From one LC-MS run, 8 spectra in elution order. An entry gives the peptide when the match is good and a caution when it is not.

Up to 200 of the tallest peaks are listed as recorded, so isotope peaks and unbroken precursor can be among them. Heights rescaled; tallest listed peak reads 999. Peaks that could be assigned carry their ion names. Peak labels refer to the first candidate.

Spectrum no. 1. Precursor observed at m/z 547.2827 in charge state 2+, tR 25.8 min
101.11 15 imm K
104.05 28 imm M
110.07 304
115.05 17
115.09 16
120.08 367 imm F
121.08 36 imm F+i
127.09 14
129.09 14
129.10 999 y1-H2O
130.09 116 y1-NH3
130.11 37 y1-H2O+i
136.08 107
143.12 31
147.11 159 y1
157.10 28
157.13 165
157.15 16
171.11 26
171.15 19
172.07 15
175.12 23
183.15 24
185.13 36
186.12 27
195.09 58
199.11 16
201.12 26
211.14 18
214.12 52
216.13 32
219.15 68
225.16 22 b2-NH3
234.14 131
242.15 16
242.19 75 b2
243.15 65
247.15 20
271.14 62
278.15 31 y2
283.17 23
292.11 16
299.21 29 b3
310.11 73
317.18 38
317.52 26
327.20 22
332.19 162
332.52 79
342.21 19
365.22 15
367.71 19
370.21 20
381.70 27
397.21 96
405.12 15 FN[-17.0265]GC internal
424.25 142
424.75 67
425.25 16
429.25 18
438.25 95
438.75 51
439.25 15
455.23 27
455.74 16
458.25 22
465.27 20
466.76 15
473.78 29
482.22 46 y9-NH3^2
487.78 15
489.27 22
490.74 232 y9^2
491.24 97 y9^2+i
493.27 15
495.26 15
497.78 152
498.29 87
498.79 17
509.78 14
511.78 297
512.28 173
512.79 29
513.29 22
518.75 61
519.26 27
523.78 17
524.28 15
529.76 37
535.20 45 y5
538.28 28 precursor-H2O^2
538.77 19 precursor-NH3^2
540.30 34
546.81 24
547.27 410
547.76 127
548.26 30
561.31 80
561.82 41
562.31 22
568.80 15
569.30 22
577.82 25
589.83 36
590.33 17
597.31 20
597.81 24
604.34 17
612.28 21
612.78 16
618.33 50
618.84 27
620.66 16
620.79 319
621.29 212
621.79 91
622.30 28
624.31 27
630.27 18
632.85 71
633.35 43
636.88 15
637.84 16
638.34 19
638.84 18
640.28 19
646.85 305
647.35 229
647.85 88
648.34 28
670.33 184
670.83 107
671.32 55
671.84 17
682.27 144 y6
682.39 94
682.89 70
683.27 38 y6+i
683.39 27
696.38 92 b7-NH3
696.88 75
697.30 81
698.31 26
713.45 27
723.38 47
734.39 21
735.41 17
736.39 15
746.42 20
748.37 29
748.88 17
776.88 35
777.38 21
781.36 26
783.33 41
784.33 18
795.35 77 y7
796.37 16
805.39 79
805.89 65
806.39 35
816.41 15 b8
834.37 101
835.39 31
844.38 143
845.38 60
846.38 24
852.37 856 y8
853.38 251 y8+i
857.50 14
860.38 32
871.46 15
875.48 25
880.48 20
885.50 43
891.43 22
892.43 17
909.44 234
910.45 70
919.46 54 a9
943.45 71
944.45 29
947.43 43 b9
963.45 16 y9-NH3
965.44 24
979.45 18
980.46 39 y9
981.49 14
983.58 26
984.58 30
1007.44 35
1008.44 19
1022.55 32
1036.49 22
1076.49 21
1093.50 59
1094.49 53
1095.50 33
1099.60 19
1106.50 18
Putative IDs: {"LKGLFN[-17.0265]GCMK": "70%", "other": "30%"}

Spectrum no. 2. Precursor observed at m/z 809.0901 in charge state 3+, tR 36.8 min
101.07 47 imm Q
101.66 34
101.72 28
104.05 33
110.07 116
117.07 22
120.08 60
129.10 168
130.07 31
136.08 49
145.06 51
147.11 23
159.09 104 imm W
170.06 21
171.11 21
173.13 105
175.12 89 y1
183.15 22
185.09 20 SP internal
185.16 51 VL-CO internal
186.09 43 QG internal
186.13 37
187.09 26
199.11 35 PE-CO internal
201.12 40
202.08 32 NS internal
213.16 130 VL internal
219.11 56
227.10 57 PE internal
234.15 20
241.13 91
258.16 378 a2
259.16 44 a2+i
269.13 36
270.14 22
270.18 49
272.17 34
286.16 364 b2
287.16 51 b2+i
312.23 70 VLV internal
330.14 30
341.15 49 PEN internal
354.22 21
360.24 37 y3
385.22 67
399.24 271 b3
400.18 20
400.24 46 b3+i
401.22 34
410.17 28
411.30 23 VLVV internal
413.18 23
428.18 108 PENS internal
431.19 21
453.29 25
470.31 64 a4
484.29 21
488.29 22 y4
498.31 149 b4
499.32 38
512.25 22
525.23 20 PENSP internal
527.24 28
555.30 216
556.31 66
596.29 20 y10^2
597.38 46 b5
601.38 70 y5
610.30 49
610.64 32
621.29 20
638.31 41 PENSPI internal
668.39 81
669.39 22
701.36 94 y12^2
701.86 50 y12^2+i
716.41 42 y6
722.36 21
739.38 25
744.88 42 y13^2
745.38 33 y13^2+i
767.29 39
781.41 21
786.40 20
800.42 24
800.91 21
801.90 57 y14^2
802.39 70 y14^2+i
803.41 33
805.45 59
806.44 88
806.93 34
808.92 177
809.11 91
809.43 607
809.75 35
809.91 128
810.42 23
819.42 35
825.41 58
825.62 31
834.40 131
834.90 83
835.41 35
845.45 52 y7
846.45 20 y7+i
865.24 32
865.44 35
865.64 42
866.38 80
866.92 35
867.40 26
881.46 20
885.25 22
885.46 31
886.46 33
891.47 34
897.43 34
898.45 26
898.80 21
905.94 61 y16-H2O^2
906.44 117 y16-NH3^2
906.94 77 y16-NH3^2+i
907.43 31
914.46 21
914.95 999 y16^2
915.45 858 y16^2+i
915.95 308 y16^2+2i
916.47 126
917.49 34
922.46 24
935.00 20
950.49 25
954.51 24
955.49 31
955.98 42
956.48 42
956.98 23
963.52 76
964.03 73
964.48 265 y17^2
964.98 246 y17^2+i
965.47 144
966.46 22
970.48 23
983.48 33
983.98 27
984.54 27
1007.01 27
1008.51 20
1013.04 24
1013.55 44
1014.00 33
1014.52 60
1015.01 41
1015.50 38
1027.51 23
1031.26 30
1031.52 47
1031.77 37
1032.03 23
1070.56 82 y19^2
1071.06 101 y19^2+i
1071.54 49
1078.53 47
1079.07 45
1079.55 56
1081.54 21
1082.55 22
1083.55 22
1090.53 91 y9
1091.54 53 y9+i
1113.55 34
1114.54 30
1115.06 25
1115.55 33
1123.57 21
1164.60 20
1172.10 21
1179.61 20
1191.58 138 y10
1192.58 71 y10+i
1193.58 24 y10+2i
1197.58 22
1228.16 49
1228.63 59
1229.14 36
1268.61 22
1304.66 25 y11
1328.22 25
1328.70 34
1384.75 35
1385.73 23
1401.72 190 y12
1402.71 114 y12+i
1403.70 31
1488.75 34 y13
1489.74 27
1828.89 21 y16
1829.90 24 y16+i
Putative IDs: {"WVLVVPENSPITC[+71.0371]AEDLQGKR": "75%", "other": "25%"}

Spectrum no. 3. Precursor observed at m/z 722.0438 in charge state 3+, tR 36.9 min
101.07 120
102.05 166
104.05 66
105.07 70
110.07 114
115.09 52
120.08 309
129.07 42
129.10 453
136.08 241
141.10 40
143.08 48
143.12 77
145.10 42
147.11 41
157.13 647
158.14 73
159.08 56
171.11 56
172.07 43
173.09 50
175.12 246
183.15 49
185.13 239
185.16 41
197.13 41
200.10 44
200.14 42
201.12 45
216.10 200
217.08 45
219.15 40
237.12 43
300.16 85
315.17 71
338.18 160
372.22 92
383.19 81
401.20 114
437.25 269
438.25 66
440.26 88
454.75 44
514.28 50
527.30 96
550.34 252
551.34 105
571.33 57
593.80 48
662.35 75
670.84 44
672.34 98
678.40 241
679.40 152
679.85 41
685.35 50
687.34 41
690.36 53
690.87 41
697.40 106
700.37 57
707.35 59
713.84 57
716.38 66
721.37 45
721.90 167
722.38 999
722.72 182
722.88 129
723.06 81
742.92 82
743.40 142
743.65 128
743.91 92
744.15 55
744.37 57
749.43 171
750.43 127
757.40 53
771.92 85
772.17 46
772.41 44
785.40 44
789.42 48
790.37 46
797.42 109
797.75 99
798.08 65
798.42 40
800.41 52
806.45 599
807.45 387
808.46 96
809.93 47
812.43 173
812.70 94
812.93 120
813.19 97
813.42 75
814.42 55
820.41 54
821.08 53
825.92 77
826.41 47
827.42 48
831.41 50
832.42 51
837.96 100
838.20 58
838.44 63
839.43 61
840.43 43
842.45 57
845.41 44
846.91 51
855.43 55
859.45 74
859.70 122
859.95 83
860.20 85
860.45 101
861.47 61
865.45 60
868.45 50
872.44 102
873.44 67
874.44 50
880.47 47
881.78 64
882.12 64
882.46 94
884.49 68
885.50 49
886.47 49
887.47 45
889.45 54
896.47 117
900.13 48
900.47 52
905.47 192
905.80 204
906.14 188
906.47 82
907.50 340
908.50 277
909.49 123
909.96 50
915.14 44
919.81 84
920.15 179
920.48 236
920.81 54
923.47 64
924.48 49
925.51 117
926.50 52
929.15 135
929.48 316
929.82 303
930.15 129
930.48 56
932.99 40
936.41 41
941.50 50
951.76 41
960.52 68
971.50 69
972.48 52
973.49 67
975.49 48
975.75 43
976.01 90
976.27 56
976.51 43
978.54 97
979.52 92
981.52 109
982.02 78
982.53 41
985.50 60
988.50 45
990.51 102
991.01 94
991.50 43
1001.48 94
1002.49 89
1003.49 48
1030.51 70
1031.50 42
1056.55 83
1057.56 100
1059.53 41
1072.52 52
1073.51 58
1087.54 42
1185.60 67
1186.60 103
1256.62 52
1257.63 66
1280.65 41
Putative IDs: none found

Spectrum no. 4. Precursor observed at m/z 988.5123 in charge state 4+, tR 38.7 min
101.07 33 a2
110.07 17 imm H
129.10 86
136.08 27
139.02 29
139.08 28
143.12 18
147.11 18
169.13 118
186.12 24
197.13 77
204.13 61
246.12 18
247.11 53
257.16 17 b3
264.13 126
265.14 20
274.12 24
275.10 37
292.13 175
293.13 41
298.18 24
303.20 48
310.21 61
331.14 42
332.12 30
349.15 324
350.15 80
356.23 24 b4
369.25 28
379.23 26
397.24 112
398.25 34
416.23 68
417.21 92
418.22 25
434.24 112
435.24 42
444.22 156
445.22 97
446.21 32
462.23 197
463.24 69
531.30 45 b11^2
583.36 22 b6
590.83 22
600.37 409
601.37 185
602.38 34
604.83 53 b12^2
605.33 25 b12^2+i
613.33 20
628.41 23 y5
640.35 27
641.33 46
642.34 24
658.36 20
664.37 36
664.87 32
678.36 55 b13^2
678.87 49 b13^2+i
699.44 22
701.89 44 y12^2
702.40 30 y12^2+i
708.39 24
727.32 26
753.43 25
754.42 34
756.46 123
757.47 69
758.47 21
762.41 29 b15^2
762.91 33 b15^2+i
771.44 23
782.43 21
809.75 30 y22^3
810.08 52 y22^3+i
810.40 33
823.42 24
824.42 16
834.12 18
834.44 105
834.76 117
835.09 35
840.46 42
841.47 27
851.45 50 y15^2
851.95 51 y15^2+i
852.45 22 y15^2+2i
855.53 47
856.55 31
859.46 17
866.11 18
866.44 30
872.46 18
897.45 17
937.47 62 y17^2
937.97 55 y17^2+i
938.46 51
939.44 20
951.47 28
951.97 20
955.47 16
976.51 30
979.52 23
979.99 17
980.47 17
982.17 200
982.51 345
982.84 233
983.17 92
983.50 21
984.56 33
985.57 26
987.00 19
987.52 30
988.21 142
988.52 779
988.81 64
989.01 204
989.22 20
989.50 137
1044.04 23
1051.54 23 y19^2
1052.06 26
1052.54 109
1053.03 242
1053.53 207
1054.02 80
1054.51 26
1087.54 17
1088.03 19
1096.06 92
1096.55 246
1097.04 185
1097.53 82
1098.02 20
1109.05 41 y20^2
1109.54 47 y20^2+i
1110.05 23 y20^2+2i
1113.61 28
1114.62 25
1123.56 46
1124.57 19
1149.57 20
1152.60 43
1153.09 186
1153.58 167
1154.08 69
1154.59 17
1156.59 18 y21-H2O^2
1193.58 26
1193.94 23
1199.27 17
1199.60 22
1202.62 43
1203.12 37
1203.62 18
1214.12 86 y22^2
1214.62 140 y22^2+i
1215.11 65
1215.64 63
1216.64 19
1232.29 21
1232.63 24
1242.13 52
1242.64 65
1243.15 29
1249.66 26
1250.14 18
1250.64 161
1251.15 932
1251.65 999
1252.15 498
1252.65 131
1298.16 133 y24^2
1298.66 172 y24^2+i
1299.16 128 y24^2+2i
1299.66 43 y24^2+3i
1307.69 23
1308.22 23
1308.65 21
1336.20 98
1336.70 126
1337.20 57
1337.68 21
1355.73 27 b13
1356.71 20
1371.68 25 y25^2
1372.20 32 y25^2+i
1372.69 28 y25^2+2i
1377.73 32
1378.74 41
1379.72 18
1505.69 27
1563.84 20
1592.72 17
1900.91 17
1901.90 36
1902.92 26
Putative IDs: {"AGKVQVAGVHNFFPAPIDEVGDSPDSRPFTADLLQVR picked at isotope +1": "90%"}
Bond coverage: 13 of 36; Species: Akkermansia muciniphila

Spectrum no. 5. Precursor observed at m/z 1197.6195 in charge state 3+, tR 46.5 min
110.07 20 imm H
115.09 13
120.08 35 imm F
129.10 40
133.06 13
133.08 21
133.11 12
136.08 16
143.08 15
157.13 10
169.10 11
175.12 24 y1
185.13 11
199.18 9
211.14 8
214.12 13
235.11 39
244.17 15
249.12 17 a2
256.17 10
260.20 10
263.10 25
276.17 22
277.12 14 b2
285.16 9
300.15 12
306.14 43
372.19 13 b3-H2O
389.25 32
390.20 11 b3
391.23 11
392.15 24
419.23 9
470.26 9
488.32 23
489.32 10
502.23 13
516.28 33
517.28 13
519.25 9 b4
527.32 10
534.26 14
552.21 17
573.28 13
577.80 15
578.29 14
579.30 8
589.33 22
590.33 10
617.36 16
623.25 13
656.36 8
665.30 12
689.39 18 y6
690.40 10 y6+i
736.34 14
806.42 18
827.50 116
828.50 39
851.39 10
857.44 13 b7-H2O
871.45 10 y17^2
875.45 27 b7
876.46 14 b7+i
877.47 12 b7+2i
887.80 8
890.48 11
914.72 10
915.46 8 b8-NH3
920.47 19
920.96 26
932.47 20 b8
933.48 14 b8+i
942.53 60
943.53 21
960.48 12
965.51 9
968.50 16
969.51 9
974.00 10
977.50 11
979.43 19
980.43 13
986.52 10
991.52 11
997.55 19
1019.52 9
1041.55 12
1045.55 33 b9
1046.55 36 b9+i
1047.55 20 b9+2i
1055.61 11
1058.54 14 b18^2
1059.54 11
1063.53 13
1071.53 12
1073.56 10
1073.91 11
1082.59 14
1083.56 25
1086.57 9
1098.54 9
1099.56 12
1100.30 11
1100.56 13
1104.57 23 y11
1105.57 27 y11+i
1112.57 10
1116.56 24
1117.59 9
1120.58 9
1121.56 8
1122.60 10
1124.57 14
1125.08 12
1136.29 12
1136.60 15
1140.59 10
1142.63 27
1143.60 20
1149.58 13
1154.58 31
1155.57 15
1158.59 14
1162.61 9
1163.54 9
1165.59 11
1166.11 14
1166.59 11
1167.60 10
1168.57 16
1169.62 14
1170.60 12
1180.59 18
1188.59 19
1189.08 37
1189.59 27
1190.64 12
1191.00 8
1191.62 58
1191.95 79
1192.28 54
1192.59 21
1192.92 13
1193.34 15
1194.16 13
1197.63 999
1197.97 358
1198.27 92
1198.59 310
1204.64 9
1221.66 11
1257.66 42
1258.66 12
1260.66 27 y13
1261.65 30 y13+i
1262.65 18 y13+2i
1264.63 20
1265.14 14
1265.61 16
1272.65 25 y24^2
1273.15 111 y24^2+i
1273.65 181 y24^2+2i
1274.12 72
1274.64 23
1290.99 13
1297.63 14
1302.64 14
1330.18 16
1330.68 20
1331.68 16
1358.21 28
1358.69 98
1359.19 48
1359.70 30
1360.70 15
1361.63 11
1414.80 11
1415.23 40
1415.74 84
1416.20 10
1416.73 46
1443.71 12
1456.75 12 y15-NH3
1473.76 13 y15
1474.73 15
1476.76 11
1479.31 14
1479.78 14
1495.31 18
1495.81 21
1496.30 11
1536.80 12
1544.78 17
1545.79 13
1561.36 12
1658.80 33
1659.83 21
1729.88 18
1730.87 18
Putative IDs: {"EFLEDKLGIPISFFNPMHNVGVGSGVDVNTISR picked at isotope +2": "55%", "EFLEDKLGIPISFFNPMHN[+0.9840]VGVGSGVDVNTISR picked at isotope +1": "30%"}
Deamidation and a 13C precursor both add about 1 Da.
Species: Akkermansia muciniphila

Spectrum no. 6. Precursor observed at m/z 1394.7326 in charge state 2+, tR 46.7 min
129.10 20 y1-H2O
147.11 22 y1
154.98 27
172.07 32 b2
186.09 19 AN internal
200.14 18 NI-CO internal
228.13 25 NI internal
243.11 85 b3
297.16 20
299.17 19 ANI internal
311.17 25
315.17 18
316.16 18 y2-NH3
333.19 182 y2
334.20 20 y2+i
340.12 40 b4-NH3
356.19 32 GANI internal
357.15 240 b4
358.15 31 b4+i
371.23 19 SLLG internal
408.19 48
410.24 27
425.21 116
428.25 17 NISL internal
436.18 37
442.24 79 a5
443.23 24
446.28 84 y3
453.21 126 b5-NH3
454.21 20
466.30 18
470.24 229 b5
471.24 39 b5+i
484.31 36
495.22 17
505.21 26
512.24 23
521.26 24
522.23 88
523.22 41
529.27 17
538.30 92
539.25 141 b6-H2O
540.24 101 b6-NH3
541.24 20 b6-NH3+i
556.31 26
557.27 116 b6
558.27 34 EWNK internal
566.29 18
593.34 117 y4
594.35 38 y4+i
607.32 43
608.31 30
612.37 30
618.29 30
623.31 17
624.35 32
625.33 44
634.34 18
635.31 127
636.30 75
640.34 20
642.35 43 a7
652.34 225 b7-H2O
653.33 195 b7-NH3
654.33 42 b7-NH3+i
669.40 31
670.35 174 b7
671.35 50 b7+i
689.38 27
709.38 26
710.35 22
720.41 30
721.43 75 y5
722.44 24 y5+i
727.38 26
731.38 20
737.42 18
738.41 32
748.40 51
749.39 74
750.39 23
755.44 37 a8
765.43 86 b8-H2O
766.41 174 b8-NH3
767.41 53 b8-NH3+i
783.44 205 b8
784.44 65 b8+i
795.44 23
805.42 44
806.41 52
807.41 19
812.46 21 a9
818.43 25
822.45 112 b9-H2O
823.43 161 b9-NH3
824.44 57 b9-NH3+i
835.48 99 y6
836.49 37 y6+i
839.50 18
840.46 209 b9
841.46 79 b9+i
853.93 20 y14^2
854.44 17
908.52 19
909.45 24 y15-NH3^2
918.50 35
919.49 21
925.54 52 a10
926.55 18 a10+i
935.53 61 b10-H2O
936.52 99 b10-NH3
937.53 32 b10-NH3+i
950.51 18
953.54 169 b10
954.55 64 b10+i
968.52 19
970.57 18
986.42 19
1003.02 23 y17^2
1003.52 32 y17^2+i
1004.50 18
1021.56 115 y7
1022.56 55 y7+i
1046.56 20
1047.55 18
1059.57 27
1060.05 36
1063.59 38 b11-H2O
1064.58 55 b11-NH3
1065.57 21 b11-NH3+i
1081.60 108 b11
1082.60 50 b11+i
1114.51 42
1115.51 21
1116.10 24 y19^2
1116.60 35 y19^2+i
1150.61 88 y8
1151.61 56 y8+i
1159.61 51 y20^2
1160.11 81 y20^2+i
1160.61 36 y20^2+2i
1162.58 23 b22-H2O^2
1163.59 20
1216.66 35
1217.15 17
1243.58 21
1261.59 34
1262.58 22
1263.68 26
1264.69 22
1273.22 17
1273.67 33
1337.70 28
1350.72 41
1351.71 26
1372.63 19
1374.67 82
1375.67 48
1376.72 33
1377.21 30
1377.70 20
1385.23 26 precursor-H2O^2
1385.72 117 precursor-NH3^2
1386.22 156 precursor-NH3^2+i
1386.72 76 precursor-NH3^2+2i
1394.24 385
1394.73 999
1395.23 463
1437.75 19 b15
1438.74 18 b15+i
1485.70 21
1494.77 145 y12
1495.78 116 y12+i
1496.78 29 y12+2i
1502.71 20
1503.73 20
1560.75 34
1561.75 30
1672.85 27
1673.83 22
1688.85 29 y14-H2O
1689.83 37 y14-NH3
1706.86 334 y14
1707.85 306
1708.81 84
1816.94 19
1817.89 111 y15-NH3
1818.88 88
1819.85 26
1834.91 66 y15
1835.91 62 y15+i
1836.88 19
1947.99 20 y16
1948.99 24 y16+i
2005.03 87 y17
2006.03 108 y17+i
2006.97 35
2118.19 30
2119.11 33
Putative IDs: {"NGANISLLGIQPDGSSIEWNKFIWK picked at isotope +1": "99%"}
Bond coverage: 20 of 24; Species: Akkermansia muciniphila

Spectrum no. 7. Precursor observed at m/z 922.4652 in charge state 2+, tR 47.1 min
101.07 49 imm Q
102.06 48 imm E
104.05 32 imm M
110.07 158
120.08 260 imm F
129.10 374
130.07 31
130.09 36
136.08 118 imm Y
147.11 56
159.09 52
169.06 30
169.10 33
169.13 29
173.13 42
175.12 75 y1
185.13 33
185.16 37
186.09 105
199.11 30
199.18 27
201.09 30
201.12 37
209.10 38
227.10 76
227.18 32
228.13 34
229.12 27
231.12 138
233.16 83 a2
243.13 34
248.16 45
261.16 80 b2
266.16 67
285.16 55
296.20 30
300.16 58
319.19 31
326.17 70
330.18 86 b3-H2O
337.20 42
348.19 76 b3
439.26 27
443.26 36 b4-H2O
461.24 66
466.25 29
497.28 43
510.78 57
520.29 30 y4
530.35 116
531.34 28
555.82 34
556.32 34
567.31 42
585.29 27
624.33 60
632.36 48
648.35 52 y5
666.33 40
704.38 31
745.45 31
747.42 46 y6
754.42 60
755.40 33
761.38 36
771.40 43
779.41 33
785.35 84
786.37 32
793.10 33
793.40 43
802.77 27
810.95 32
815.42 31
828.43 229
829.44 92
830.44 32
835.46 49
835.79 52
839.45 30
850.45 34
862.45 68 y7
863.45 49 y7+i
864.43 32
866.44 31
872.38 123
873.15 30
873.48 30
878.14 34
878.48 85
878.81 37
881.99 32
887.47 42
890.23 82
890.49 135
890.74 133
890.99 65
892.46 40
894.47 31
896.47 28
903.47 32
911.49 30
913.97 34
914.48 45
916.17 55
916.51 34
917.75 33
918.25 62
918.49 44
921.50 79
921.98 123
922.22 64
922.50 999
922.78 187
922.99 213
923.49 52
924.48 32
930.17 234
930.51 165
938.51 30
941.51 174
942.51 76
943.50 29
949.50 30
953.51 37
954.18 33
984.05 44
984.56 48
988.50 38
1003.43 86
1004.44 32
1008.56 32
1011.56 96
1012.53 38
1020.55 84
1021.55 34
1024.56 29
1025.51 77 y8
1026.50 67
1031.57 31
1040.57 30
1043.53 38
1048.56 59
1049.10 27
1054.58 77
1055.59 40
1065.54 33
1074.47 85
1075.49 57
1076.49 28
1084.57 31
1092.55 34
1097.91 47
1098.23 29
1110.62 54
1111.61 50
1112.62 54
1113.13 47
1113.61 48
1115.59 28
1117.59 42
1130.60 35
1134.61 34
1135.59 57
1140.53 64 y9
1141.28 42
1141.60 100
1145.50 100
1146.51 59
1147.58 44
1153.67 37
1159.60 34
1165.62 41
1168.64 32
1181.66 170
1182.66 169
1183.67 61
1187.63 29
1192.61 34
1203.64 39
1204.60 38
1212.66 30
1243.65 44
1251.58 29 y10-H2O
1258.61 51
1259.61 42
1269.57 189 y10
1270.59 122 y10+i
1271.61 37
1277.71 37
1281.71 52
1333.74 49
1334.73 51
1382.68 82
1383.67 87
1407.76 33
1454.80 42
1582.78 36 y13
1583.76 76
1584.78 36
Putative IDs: {"FLSLIEDYDVQMLTR picked at isotope +1": "90%"}
Bond coverage: 10 of 14; Species: Akkermansia muciniphila

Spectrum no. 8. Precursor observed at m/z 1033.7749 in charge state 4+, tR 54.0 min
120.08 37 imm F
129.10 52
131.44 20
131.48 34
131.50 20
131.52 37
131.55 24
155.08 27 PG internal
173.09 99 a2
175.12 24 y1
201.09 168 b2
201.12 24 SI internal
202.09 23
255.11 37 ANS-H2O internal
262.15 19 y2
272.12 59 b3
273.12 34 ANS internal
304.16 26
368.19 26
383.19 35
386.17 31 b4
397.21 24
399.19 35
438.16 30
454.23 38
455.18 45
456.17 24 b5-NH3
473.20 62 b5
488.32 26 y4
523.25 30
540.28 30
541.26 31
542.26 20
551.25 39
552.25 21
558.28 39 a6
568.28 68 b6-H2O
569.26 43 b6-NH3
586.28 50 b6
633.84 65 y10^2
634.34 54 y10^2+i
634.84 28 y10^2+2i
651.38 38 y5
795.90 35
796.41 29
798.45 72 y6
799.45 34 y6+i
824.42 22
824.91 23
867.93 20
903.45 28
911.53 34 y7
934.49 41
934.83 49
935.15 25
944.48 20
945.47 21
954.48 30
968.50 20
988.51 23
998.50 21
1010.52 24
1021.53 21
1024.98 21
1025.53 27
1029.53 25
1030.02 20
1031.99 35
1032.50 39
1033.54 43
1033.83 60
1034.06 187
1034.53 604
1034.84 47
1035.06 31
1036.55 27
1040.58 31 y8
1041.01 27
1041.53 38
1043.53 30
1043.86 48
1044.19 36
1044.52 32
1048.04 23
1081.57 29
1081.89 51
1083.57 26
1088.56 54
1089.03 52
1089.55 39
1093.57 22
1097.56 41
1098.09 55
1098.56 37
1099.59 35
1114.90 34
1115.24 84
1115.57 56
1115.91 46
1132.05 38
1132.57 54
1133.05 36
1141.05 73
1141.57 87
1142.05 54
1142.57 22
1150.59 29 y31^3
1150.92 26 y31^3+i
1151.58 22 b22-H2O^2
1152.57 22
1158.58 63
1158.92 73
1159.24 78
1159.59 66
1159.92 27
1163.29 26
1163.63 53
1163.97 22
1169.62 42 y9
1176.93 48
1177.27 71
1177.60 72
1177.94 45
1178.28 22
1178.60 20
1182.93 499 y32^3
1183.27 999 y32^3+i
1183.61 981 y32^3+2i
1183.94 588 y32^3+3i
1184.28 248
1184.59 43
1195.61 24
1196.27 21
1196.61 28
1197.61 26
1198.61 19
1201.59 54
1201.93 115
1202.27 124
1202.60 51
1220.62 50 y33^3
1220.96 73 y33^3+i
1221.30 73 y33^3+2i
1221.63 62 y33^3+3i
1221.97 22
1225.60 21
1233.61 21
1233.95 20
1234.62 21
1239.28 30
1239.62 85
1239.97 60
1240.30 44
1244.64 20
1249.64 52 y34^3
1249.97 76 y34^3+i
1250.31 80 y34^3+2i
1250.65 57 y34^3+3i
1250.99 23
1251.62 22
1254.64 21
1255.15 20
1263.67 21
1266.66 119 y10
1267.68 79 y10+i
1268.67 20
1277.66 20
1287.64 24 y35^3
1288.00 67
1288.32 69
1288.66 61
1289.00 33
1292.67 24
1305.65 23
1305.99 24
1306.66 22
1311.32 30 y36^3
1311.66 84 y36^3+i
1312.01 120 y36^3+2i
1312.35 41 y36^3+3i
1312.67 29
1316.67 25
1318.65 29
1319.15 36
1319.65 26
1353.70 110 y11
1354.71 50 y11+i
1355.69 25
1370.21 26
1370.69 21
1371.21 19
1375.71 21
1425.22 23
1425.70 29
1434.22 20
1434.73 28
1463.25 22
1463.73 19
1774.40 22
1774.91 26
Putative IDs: {"AEANSIPGLEILADRVQC[+71.0371]SHGSATSSISPEEIFYLLSR": "30%", "other": "70%"}

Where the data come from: Sample: Akkermansia muciniphila ATCC BAA-835. Experimental condition: strain: MucT (ATCC BAA-835); material: cells; medium: basal medium; treatment: vehicle control; time: 21 h. Protease used: trypsin. Peptides were fragmented with HCD and the spectra were recorded on Orbitrap Exploris 480.